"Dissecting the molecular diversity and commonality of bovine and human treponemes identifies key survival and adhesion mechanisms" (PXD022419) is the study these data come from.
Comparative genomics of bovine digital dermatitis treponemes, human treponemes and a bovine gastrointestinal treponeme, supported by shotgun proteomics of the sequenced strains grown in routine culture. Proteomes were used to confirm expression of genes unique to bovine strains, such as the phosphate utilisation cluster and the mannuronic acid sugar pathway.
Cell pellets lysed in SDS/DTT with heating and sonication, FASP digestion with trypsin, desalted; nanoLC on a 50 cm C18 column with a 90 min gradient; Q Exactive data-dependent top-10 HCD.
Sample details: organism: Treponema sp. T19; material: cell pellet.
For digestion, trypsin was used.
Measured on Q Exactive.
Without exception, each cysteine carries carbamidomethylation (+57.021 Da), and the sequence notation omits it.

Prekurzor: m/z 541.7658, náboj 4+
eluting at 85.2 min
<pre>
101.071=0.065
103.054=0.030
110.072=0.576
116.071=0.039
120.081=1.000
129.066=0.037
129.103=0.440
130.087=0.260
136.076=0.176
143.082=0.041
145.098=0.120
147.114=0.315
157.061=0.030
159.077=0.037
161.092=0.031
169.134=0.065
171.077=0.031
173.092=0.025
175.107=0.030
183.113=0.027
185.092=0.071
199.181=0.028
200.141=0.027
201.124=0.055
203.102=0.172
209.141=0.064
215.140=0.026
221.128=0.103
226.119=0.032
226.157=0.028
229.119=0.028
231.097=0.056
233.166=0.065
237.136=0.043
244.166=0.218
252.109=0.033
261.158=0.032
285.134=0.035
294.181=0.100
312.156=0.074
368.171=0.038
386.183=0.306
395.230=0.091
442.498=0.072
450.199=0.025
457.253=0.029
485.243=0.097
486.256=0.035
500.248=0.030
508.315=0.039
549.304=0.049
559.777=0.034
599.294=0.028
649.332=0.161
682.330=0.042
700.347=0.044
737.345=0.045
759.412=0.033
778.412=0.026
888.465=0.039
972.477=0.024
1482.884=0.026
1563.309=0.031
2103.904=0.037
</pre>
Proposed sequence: TFHVGGTASSTTEENHITFK - very strong, 99%
Modifications: none
Elemental formula: C94H142N26O33
Theoretical neutral mass: 2163.0233 Da
Error: +5.0 ppm
Share of listed intensity explained: 72%
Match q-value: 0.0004
Protein: DNA-directed RNA polymerase subunit beta' (rpoC, A0AA87NRH8)
Location: 898-917
Interpreted peaks:
mz,ion
147.114,y_1
294.181,y_2
395.230,y_3
508.315,y_4
759.412,y_6
888.465,y_7
559.777,y_9++
386.183,b_3
485.243,b_4
599.294,b_6
700.347,b_7
129.103,y_1-H2O
130.087,y_1-NH3
500.248,y_8-H2O++
368.171,b_3-H2O
682.330,b_7-H2O
221.128,a_2
457.253,a_4
145.098,TA-CO internal
159.077,GT internal
173.092,TA internal
175.107,TT-CO internal
185.092,TT-H2O internal
203.102,TT internal
209.141,HV-CO internal
215.140,IT internal
231.097,TE internal
237.136,HV internal
252.109,NH internal
285.134,FH internal
110.072,immonium H
120.081,immonium F